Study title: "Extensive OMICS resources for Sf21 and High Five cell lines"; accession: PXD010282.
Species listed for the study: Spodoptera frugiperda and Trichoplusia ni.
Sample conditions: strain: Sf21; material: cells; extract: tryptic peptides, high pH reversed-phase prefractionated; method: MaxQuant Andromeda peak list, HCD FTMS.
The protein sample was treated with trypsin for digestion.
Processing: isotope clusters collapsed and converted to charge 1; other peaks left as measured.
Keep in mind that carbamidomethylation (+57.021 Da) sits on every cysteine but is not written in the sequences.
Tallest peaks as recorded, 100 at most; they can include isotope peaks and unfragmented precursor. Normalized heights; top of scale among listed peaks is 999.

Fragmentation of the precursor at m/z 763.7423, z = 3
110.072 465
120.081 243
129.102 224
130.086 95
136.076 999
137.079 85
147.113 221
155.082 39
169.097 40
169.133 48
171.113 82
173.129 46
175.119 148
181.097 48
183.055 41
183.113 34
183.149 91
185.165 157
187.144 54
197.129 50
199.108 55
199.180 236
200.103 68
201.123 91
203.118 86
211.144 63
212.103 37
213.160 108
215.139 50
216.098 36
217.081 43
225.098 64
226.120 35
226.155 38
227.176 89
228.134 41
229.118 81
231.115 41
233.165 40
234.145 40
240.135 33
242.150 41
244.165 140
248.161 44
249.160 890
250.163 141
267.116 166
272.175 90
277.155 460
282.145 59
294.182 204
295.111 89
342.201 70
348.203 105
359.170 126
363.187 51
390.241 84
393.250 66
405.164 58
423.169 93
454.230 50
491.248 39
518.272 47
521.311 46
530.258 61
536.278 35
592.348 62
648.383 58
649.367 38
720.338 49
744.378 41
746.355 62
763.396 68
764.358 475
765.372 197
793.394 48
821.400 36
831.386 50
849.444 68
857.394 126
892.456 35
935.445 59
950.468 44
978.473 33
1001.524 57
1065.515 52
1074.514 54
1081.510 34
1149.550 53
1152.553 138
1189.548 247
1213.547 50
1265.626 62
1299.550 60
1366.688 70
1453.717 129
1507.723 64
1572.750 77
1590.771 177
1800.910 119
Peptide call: YIIVPLHSTLSSEEQAQVFK - 0.99
Monoisotopic mass: 2288.2052 Da | Precursor mass error: -0.1 ppm | Bonds covered: 16 of 19 | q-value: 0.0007 | Neutral mass: 2288.205 Da | Stretches of unproven order: Y1-I2, P5-L6, E14-Q15
Matched peaks:
imm H 110.072
imm F 120.081
y1-18 129.102
y1-17 130.086
imm Y 136.076
imm Y M+1 137.079
y1 147.113
int LS-28 173.129
int LS-18 183.113
int PL-28 183.149
int IV-28 185.165
int TL-28 187.144
y3^2 197.129
int II-28 199.180
int QA 200.103
int LS 201.123
int PL 211.144
int IV 213.160
int TL 215.139
int SE 217.081
int HS 225.098
int II 227.176
int QV 228.134
a2 249.160
a2 M+1 250.163
b2 277.155
y2 294.182
int PLH 348.203
b3 390.241
y3 393.250
y4 521.311
y5 592.348
int PLHSTL 649.367
y7 849.444
y16-17^2 892.456
y8 978.473
y9 1065.515
y10 1152.553
y11 1265.626
y12 1366.688
y13 1453.717
y14-18 1572.750
y14 1590.771
y16 1800.910